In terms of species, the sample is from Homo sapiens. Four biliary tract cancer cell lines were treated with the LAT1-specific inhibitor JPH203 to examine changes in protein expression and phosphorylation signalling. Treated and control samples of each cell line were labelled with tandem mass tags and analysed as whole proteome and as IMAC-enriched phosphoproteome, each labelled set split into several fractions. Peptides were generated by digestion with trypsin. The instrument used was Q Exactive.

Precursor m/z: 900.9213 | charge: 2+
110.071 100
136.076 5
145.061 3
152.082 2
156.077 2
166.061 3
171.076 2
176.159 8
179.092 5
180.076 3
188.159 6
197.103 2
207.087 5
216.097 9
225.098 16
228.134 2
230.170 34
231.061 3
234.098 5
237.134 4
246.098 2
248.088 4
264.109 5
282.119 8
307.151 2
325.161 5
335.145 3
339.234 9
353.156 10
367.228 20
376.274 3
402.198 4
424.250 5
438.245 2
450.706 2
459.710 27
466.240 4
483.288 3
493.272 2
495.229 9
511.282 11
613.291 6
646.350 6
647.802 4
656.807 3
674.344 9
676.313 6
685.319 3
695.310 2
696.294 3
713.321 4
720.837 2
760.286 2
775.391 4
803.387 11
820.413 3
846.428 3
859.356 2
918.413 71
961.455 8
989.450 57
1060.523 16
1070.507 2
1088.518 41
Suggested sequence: [TMT6plex]-HGSYEDAVHSGALND
Est. probability: 99%
Explained intensity: 84%
Bond coverage: 13 of 14
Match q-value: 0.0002
Protein: T-complex protein 1 subunit alpha (TCP1, P17987)
Protein's organism: Homo sapiens
Neutral mass: 1799.828 Da
Fragment ions:
110.071 100 immonium H
136.076 5 immonium Y
145.061 3 int(GS)
152.082 2 n/a
156.077 2 n/a
166.061 3 n/a
171.076 2 n/a
176.159 8 n/a
179.092 5 n/a
180.076 3 n/a
188.159 6 n/a
197.103 2 int(HS-CO)
207.087 5 int(HS-H2O)
216.097 9 int(SGA)
225.098 16 int(HS)
228.134 2 int(LN)
230.170 34 intact tag
231.061 3 y2-NH3
234.098 5 n/a
237.134 4 int(VH)
246.098 2 n/a
248.088 4 y2
264.109 5 int(HSG-H2O)
282.119 8 int(HSG)
307.151 2 n/a
325.161 5 n/a
335.145 3 n/a
339.234 9 a1
353.156 10 int(HSGA)
367.228 20 b1
376.274 3 n/a
402.198 4 n/a
424.250 5 b2
438.245 2 n/a
450.706 2 n/a
459.710 27 n/a
466.240 4 n/a
483.288 3 a3
493.272 2 b3-H2O
495.229 9 b7(2+)
511.282 11 b3
613.291 6 b9(2+)
646.350 6 a4
647.802 4 b10-H2O(2+)
656.807 3 b10(2+)
674.344 9 b4
676.313 6 b11-H2O(2+)
685.319 3 b11(2+)
695.310 2 y7-H2O
696.294 3 y7-NH3
713.321 4 y7
720.837 2 b12(2+)
760.286 2 n/a
775.391 4 a5
803.387 11 b5
820.413 3 n/a
846.428 3 n/a
859.356 2 n/a
918.413 71 b6
961.455 8 a7
989.450 57 b7
1060.523 16 a8
1070.507 2 b8-H2O
1088.518 41 b8